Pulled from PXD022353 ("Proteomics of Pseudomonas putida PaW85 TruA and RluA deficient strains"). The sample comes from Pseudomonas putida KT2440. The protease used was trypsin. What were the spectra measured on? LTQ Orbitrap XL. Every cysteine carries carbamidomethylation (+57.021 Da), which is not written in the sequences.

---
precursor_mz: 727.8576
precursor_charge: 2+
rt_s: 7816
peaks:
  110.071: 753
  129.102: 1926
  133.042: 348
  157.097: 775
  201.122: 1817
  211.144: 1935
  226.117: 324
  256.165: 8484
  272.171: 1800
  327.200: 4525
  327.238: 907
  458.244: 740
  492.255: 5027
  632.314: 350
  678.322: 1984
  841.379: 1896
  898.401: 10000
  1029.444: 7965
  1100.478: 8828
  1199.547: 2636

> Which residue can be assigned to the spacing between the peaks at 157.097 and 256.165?
It works out to 99.068, which fits valine (V) (residue mass 99.068).

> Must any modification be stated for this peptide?
Negative.

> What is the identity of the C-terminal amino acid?
The residue is arginine (R).

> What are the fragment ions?
y2 (272.171), y4 (492.255), y6 (678.322), y7 (841.379), y8 (898.401), y9 (1029.444), y10 (1100.478), y11 (1199.547), b2 (157.097), b3 (256.165), a2 (129.102), internal GVVA (327.200)

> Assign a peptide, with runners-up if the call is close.
1. VGVVAMGYADGYPR (99%)

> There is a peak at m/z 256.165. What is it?
m/z 256.165, ion b3, the first 3 residues (VGV), charge 1+.

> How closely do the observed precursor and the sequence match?
Error -1.2 ppm vs. calculated m/z 727.8585.

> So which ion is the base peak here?
m/z: 898.401 | Ion: y8 | Description: the last 8 residues (GYADGYPR), charge 1+

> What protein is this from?
Alanine racemase, catabolic (dadX, Q88CB2), residues 265 to 278.